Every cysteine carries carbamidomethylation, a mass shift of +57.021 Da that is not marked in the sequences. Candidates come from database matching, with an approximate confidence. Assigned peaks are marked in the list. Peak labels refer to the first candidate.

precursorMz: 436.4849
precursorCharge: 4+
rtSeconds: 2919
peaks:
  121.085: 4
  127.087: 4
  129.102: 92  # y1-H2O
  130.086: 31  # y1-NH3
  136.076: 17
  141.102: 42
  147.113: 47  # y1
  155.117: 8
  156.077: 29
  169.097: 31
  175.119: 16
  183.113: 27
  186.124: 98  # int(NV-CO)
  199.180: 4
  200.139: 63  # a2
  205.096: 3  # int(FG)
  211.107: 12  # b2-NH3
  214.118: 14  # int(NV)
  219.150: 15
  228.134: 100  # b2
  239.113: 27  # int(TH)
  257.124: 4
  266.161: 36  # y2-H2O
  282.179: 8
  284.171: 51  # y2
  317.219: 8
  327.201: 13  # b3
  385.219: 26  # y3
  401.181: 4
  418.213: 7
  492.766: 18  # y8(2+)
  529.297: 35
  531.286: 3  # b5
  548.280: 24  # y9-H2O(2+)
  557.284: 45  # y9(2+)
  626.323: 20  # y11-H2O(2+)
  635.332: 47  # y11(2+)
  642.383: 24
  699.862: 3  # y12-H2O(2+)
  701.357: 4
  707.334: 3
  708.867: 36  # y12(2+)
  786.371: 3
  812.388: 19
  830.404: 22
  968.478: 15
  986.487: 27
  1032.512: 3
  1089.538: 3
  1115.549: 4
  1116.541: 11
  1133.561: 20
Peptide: INVFGVENRDTLTHK
Est. probability: 0.99
Runners-up: none found
Molecular formula: C76H123N23O24
Error: -0.4 ppm
Backbone bonds with an ion: 9 of 14
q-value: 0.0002
Measured neutral mass: 1741.910 Da

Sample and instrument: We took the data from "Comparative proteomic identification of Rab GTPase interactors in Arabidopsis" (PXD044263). The sample was taken from Arabidopsis thaliana. Sample conditions: strain: Col-0; material: roots; treatment: naphthyl acetic acid; dose: 5 µM; time: 3 days after treatment (17 days growth); medium: 0.3x Murashige and Skoog, 1% sucrose, liquid; extract: anti-GFP co-immunoprecipitation of crosslinked microsomes. Proteolysis was carried out with trypsin. The instrument in this experiment was Q Exactive.